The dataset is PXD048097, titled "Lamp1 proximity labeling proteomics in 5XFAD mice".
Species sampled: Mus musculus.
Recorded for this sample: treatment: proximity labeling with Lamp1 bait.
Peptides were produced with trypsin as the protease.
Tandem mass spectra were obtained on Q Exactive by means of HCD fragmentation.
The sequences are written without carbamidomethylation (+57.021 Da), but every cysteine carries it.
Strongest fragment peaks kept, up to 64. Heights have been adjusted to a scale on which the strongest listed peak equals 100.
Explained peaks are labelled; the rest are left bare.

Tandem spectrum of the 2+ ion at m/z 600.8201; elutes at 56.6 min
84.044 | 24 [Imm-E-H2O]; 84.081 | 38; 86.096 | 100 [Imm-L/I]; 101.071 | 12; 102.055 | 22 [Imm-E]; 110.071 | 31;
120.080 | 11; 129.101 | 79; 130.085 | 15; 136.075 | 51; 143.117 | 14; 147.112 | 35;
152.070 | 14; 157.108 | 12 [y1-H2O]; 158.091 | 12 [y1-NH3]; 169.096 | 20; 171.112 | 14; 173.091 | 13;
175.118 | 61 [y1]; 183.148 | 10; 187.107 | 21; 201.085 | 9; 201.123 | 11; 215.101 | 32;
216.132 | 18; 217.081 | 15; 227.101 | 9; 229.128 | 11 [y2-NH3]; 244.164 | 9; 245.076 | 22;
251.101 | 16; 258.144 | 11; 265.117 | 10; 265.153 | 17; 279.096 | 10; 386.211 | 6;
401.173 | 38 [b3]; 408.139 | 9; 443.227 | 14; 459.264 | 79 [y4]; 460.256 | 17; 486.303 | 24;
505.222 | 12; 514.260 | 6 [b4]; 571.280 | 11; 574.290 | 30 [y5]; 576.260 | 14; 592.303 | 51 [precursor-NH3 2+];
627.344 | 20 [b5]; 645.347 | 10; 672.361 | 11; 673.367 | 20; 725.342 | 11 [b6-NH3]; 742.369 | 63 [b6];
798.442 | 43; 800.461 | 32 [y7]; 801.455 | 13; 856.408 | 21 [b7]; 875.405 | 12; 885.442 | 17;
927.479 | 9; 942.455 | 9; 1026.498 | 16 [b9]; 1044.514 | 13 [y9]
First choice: REDLLN[Deamidated]NVAR
Chance of being right: 99%
Formula: C49H85N17O18
Calculated monoisotopic mass: 1199.6258 Da
Bond coverage: 7 of 9
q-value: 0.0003
Source protein: 4-aminobutyrate aminotransferase, mitochondrial (Abat, P61922)
Position in protein: 401-410
Organism: Mus musculus
Measured neutral mass: 1199.626 Da
Stretches of unproven order: E2-D3, V8-A9